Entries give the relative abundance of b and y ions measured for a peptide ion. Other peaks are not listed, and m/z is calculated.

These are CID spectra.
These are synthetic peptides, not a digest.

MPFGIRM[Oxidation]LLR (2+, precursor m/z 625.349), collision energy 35
175.119 37 y1
229.101 89 b2
288.203 90 y2
351.691 4 b6++
376.169 165 b3
401.287 110 y3
409.257 18 y6++
425.209 22 b7++
433.190 47 b4
437.768 146 y7++
481.751 77 b8++
511.302 174 y8++
538.293 153 b9++
546.274 122 b5
548.323 204 y4
559.829 134 y9++
702.376 204 b6
704.424 55 y5
817.508 17 y6
849.411 83 b7
874.529 55 y7
962.495 130 b8
1021.598 38 y8
1075.579 999 b9
1118.650 7 y9

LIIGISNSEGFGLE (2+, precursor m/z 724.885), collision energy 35
227.175 61 b2
261.145 54 y2
318.166 155 y3
340.259 119 b3
397.281 247 b4
465.234 109 y4
510.365 740 b5
522.256 186 y5
597.397 80 b6
711.440 116 b7
738.330 104 y7
798.472 71 b8
852.373 77 y8
927.515 211 b9
939.405 999 y9
984.536 82 b10
1052.490 22 y10
1109.511 292 y11
1131.604 430 b11
1188.626 357 b12
1222.595 12 y12
1301.710 208 b13
1335.679 5 y13

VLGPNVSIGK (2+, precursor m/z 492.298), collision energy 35
147.113 8 y1
213.160 999 b2
252.163 3 y5++
270.181 207 b3
317.218 57 y3
367.234 2 b4
404.250 273 y4
481.277 15 b5
503.319 68 y5
580.345 105 b6
617.362 70 y6
667.377 22 b7
714.414 477 y7
771.436 992 y8
780.461 85 b8
837.483 28 b9
884.520 147 y9

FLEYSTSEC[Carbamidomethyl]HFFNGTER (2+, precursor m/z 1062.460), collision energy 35
304.162 5 y2
390.202 75 b3
405.209 27 y3
462.231 178 y4
504.238 7 y8++
553.266 49 b4
576.274 324 y5
584.254 27 y9++
640.298 48 b5
648.775 2 y10++
692.291 57 y11++
701.293 4 b11++
723.342 834 y6
741.345 45 b6
742.815 82 y12++
786.331 318 y13++
828.377 34 b7
867.862 999 y14++
870.410 878 y7
932.384 646 y15++
957.420 48 b8
975.404 20 b16++
988.926 179 y16++
1007.469 690 y8
1117.451 44 b9
1167.500 871 y9
1254.510 390 b10
1296.543 445 y10
1383.575 715 y11
1401.578 505 b11
1484.622 463 y12
1548.646 287 b12
1571.654 480 y13
1662.689 179 b13
1719.711 27 b14
1734.718 112 y14
1820.758 28 b15
1863.760 27 y15
1949.801 107 b16

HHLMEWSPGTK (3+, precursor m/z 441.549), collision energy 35
147.113 15 y1
153.095 1 y3++
194.608 22 b3++
201.621 89 y4++
245.137 74 y5++
248.160 8 y2
260.128 185 b4++
275.125 150 b2
305.182 59 y3
324.650 999 b5++
338.177 392 y6++
388.209 426 b3
402.235 843 y4
417.689 595 b6++
461.205 500 b7++
468.218 74 y8++
489.267 734 y5
509.732 14 b8++
519.250 390 b4
524.760 44 y9++
538.243 11 b9++
588.766 190 b10++
648.292 491 b5
675.346 709 y6
804.389 340 y7
834.372 43 b6
921.404 29 b7
935.429 6 y8

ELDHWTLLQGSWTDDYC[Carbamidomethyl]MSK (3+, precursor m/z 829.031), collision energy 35
234.145 8 y2
243.134 37 b2
341.153 104 b5++
358.161 12 b3
365.185 112 y3
402.157 73 y6++
448.219 12 b7++
459.670 60 y7++
495.220 106 b4
504.761 41 b8++
510.194 120 y8++
525.216 309 y4
568.790 129 b9++
597.301 163 b10++
603.234 190 y9++
675.260 160 y11++
681.299 66 b5
688.279 164 y5
733.857 173 b12++
739.290 405 y12++
782.347 139 b6
784.381 599 b13++
795.832 227 y13++
803.306 322 y6
841.894 23 b14++
852.374 159 y14++
895.431 368 b7
899.408 210 b15++
918.333 576 y7
980.939 317 b16++
995.937 183 y16++
1008.515 203 b8
1019.381 999 y8
1060.955 124 b17++
1064.467 135 y17++
1121.980 360 y18++
1136.573 308 b9
1169.991 190 b19++
1178.522 68 y19++
1193.595 64 b10
1205.460 314 y9
1280.627 127 b11
1292.492 134 y10
1349.514 161 y11
1466.706 11 b12
1477.572 18 y12
1590.656 10 y13

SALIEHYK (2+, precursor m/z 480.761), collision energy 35
147.113 12 y1
159.076 101 b2
272.160 260 b3
310.176 166 y2
326.177 1 b6++
345.184 15 y5++
385.245 56 b4
401.727 999 y6++
407.708 1 b7++
437.245 88 y7++
447.235 98 y3
514.287 21 b5
576.278 470 y4
651.346 130 b6
689.362 672 y5
802.446 389 y6
814.409 68 b7
873.483 5 y7

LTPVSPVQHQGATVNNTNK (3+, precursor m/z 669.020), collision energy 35
215.139 44 b2
238.627 2 y4++
261.156 1 y2
312.192 6 b3
362.203 5 y3
395.706 3 y7++
411.260 21 b4
431.225 1 y8++
476.246 2 y4
480.269 18 b9++
498.292 19 b5
523.765 12 y10++
544.298 3 b10++
590.289 15 y5
595.345 10 b6
608.328 9 b12++
656.324 6 y12++
658.852 16 b13++
689.358 6 y6
694.413 3 b7
754.384 96 y14++
765.407 2 b15++
790.405 19 y7
797.900 247 y15++
822.429 17 b16++
822.472 17 b8
847.434 41 y16++
861.442 3 y8
872.952 4 b17++
895.961 999 y17++
918.464 22 y9
929.974 6 b18++
946.485 7 y18++
959.531 3 b9
1046.522 3 y10
1183.581 2 y11
1215.648 1 b12

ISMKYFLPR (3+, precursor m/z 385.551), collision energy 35
175.119 410 y1
193.132 13 y3++
201.123 97 b2
272.172 298 y2
312.165 40 b5++
332.164 26 b3
348.197 51 y5++
385.699 17 b6++
412.245 36 y6++
442.241 44 b7++
460.259 8 b4
477.765 579 y7++
490.767 42 b8++
521.281 999 y8++
532.324 30 y4
623.322 12 b5
695.388 21 y5
770.391 25 b6
823.482 1 y6
883.475 3 b7

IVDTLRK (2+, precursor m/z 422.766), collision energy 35
147.113 299 y1
213.160 121 b2
259.176 17 y4++
303.214 16 y2
328.187 46 b3
349.713 137 b6++
366.224 205 y6++
416.298 153 y3
429.234 421 b4
517.346 66 y4
542.318 28 b5
632.373 215 y5
698.420 999 b6
731.441 150 y6

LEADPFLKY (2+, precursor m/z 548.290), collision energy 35
182.081 54 y1
243.134 377 b2
310.176 219 y2
314.171 71 b3
334.194 7 y5++
423.260 39 y3
427.226 8 y7++
429.198 245 b4
457.753 20 b8++
491.748 5 y8++
526.251 8 b5
570.329 14 y4
667.381 440 y5
673.319 56 b6
782.408 162 y6
786.403 401 b7
853.445 999 y7
914.498 177 b8
982.488 57 y8

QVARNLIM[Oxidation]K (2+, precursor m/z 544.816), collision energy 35
228.134 69 b2
228.140 69 b4++
285.161 9 b5++
294.148 443 y2
299.171 28 b3
341.703 40 b6++
398.245 71 b7++
407.232 117 y3
431.252 95 y7++
455.272 43 b4
471.763 207 b8++
480.787 141 y8++
520.316 56 y4
569.315 40 b5
634.359 51 y5
682.399 231 b6
790.460 31 y6
795.484 999 b7
861.497 219 y7
942.519 309 b8
960.566 128 y8

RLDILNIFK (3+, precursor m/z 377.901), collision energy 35
147.113 44 y1
193.113 12 b3++
204.136 22 y3++
249.655 36 b4++
261.158 201 y4++
270.192 12 b2
294.181 151 y2
306.197 800 b5++
317.700 166 y5++
363.219 281 b6++
385.219 111 b3
407.265 187 y3
419.761 150 b7++
431.755 4 y7++
488.297 33 y8++
493.295 60 b8++
498.303 865 b4
521.308 999 y4
611.388 83 b5
634.392 71 y5
725.430 89 b6
747.476 1 y6
838.515 8 b7

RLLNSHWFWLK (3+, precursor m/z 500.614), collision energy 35
147.113 63 y1
192.142 2 b3++
249.163 30 b4++
260.197 90 y2
270.192 31 b2
292.679 12 b5++
297.176 28 y4++
361.209 393 b6++
383.277 110 b3
390.216 46 y5++
446.276 145 y3
454.248 536 b7++
458.745 389 y6++
497.319 28 b4
527.783 719 b8++
559.283 22 y8++
584.352 496 b5
593.345 511 y4
620.822 999 b9++
672.367 62 y10++
677.364 914 b10++
721.410 424 b6
779.424 807 y5
907.490 47 b7
916.483 40 y6
1003.515 2 y7
1054.558 57 b8
1117.558 8 y8
1230.642 7 y9
1240.637 3 b9